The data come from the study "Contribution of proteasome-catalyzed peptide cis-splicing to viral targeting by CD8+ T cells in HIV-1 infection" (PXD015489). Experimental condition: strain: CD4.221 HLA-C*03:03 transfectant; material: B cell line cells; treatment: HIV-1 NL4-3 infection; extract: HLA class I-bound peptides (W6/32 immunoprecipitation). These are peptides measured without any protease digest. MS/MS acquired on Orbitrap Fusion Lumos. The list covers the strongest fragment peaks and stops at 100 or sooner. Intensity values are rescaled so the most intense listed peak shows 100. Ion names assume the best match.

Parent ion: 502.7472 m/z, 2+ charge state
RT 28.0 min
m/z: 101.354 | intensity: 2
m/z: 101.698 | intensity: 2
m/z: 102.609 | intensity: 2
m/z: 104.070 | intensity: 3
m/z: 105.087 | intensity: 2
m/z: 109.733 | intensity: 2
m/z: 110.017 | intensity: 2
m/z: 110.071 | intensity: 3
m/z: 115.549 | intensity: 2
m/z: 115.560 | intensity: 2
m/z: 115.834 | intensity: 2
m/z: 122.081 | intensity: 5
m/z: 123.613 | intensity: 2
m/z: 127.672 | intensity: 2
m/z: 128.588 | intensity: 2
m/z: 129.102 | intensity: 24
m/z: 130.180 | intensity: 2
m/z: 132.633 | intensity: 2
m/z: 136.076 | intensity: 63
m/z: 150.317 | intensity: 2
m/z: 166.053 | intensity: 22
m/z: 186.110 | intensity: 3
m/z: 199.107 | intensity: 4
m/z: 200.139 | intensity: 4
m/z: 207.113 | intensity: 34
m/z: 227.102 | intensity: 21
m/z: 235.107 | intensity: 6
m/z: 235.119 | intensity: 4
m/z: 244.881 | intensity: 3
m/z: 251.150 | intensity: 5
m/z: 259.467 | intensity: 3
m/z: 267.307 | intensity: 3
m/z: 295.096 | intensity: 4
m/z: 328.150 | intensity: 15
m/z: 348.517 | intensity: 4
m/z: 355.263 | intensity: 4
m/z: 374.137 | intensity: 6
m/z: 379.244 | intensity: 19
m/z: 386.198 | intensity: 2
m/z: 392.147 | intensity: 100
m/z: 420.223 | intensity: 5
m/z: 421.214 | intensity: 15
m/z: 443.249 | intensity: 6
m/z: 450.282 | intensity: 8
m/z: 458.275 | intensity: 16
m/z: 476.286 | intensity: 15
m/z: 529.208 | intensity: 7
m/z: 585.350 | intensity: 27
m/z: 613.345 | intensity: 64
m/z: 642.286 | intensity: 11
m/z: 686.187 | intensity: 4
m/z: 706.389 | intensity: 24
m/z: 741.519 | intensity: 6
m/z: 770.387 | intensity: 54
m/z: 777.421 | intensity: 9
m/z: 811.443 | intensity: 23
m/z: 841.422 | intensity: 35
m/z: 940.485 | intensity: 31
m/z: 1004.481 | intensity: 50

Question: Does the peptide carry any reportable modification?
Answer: Yes. To be listed: oxidation on M8.

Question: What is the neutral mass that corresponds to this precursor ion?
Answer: 1003.480 Da = 2 × (m/z − 1.00728).

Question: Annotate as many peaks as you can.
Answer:
392.147  y3+
613.345  b5+
136.076  Y immonium
770.387  y6+
1004.481  parent+
841.422  y7+
207.113  a2+
585.350  a5+
706.389  y6-CH4SO+
166.053  y1+
227.102  int. PE
379.244  int. KLH
458.275  b4-H2O+
421.214  y7++
476.286  b4+
328.150  y3-CH4SO+
642.286  y5+
777.421  y7-CH4SO+
450.282  int. AKLH
529.208  y4+
235.107  b2+
374.137  y3-H2O+
420.223  b7++
251.150  int. LH
199.107  int. PE-CO
200.139  int. AK
295.096  y2+
235.119  int. HP
110.071  H immonium

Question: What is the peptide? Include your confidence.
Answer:
- YAKLHPEM(ox) 0.99

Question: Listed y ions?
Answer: y1, y2, y3, y4, y5, y6 and y7.